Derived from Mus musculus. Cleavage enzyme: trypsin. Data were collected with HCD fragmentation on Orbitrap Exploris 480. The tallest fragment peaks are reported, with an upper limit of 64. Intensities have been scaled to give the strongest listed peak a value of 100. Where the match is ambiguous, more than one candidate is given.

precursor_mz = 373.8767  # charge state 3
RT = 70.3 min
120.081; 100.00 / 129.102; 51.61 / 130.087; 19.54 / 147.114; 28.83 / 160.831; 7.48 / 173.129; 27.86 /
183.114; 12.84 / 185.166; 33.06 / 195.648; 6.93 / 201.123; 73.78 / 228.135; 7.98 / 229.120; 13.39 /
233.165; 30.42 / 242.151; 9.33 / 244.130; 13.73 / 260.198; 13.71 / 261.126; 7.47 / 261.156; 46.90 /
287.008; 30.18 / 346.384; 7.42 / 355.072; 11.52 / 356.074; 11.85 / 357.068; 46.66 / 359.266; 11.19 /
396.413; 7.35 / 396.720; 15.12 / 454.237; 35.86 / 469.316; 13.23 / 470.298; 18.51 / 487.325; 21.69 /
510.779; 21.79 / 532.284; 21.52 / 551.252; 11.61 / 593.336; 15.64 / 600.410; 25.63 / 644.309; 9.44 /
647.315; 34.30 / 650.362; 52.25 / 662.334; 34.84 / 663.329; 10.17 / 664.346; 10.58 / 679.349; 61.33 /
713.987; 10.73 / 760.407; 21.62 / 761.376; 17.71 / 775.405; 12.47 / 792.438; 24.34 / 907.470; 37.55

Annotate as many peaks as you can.
120.081 immonium F; 129.102 y1-H2O; 130.087 y1-NH3; 147.114 y1; 185.166 a2; 201.123 internal-LD-CO; 229.120 internal-LD; 244.130 y2-NH3; 261.156 y2; 396.720 y6 2+; 454.237 y7 2+; 510.779 y8 2+; 532.284 y4; 662.334 y5-NH3; 679.349 y5; 775.405 y6-NH3; 792.438 y6; 907.470 y7

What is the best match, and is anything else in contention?
- VLDIFRDNK (0.99)

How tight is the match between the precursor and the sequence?
Error -0.1 ppm vs. calculated m/z 373.8767.

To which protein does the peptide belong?
Deoxynucleoside triphosphate triphosphohydrolase SAMHD1 (Samhd1, Q60710), residues 96 to 104.

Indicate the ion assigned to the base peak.
That's immonium F at m/z 120.081, in other words the immonium ion of phenylalanine.

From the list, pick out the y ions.
y1, y2, y4, y5, y6, y7 and y8.